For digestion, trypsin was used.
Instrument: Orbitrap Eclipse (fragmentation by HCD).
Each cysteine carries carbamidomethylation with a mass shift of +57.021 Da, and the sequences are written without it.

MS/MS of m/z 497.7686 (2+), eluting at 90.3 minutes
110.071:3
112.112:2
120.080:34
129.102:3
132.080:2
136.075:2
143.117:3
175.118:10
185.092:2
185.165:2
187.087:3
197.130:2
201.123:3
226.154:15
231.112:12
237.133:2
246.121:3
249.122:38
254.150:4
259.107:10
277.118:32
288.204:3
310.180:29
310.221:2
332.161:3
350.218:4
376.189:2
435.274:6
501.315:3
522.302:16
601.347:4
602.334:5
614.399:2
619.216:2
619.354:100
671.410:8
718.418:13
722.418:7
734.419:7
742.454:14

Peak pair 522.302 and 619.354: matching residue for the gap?
The distance between the peaks is 97.052, which fits the residue mass of proline (P), 97.053.

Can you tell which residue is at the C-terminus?
Arginine, R.

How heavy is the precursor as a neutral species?
Evaluating 2 × (m/z − 1.00728) gives 993.523 Da.

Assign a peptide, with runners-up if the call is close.
EFVPSFLR, 99%

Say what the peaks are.
120.080 immonium F, 175.118 y1, 185.092 PS internal, 249.122 a2, 259.107 b2-H2O, 277.118 b2, 288.204 y2, 310.180 y5^2, 332.161 PSF internal, 376.189 b3, 435.274 y3, 522.302 y4, 601.347 y5-H2O, 602.334 y5-NH3, 619.354 y5, 718.418 y6

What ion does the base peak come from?
The identity of the m/z 619.354 peak is y5: the last 5 residues (PSFLR), charge 1+.

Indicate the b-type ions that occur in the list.
b2 and b3.

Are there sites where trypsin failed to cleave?
None present.